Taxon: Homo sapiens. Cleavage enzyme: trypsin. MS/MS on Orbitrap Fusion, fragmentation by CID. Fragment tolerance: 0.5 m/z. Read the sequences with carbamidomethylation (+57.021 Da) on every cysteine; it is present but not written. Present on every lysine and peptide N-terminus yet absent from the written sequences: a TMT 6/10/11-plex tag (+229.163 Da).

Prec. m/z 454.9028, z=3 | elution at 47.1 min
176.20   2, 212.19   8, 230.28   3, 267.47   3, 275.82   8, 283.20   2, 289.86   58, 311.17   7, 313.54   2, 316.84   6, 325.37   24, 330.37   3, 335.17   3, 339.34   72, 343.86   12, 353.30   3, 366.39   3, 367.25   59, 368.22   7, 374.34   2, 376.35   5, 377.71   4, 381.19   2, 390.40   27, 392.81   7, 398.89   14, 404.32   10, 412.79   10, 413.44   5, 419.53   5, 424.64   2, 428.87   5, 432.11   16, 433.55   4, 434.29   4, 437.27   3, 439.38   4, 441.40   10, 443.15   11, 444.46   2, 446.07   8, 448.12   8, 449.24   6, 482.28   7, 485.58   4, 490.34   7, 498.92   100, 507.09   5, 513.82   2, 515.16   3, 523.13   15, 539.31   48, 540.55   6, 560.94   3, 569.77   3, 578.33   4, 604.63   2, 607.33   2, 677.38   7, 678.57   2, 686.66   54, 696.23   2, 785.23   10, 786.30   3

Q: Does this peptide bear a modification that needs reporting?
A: No.

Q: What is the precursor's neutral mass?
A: That works out to 1361.687 Da: (m/z − 1.00728) × 3.

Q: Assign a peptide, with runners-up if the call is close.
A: HPNVFGFCR
Certainty: 0.99

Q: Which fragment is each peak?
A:
289.86 → b_3^2
335.17 → y_2
339.34 → b_4^2 or a_1
343.86 → y_5^2
367.25 → b_1
368.22 → b_1 13C
412.79 → b_5^2
441.40 → b_6^2
482.28 → y_3
498.92 → y_8^2
539.31 → y_4
578.33 → b_3
677.38 → b_4
678.57 → b_4 13C

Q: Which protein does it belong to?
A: Histidine-rich glycoprotein (HRG, P04196), residues 211 to 219.

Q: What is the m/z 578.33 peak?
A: The ion b_3 accounts for m/z 578.33: the first 3 residues (HPN), charge 1+.

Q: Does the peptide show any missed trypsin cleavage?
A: Zero.